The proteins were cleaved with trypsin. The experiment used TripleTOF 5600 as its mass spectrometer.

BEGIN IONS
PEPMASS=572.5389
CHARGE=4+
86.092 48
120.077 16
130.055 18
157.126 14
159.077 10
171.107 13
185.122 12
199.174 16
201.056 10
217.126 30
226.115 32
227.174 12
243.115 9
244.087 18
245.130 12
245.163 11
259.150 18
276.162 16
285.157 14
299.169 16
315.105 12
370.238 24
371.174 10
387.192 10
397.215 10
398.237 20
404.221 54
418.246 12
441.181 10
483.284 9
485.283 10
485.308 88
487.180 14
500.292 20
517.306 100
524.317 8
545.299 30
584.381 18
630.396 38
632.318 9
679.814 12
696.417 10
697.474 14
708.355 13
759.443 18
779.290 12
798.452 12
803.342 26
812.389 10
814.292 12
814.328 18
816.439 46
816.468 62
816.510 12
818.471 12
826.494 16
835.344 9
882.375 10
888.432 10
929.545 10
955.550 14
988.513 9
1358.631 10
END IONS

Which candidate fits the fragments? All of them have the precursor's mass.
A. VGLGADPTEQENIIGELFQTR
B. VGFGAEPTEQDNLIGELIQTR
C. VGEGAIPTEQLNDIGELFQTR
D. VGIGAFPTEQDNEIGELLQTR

Option: D; peptide: VGIGAFPTEQDNEIGELLQTR. b and y ions that find a matching peak: 4 for A, 8 for B, 3 for C and 11 for D.

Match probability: 99%
Ion assignments: 120.077 -> Imm-F | 276.162 -> y(2)+ | 299.169 -> int GIGA | 387.192 -> y(3)-NH3+ | 398.237 -> b(5)+ | 404.221 -> y(3)+ | 500.292 -> y(4)-NH3+ | 517.306 -> y(4)+ | 545.299 -> b(6)+ | 630.396 -> y(5)+ | 708.355 -> y(12)++ | 759.443 -> y(6)+ | 798.452 -> y(7)-H2O+ | 816.468 -> y(7)+ | 929.545 -> y(8)+ | 1358.631 -> b(13)+